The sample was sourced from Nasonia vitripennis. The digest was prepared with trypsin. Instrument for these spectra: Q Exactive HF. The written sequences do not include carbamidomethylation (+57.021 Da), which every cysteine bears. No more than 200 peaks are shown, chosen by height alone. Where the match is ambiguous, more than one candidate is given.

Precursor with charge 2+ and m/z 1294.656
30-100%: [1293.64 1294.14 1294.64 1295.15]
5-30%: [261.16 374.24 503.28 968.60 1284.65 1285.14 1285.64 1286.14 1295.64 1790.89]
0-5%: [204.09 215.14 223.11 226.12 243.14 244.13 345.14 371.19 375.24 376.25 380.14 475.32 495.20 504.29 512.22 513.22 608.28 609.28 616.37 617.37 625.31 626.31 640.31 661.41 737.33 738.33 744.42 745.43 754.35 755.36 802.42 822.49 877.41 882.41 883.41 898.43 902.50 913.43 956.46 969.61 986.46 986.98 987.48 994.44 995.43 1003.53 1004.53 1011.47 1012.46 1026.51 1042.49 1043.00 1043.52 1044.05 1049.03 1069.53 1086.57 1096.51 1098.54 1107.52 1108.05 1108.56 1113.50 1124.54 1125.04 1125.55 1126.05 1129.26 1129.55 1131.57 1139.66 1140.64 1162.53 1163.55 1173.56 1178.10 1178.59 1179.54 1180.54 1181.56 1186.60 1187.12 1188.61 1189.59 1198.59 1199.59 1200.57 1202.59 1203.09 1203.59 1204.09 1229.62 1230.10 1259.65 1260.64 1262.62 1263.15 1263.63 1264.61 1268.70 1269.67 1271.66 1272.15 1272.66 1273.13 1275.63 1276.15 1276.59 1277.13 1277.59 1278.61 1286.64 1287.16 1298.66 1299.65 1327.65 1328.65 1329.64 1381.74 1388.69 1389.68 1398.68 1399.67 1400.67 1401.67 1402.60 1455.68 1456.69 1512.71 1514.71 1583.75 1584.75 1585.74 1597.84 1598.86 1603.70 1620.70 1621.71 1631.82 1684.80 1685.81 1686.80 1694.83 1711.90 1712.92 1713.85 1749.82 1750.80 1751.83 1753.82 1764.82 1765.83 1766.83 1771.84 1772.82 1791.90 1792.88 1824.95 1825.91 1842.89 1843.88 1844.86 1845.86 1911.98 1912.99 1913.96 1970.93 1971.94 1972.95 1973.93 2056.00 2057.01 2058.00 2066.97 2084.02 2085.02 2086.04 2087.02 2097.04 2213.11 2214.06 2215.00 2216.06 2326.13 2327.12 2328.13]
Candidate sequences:
1. TDQFGQSLNSELEGNPPLWVTKK	0.90
Modified residues: none | Chemical formula: C115H178N30O38 | Share of listed intensity explained: 5% | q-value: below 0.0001 | Residues the ladder does not order: T1-D2, G5-L8, S10-L12, G14-N15, P16-L18, T21-K23
Marked peaks: 345.14 is b3 | 376.25 is y3 | 475.32 is y4 | 661.41 is y5 | 877.41 is b8 | 968.60 is y8 | 1049.03 is y19^2 | 1139.66 is y10 | 1178.10 is y21-NH3^2 | 1178.59 is y21-NH3^2 13C | 1186.60 is y21^2 | 1268.70 is y11 | 1597.84 is y14 | 1603.70 is b15-NH3 | 1620.70 is b15 | 1621.71 is b15 13C | 1711.90 is y15 | 1712.92 is y15 13C
Probable co-eluting peptide: ELEELGERLEEAGGATSAQIELNK (2+), giving 243.14 is b2 | 261.16 is y2 | 374.24 is y3 | 503.28 is y4 | 616.37 is y5 | 744.42 is y6 | 956.46 is b8 | 1327.65 is b11 | 1398.68 is b12 | 1512.71 is b14 | 1583.75 is b15 | 1684.80 is b16 | 1771.84 is b17 | 1842.89 is b18 | 1970.93 is b19 | 2084.02 is b20 | 2326.13 is b22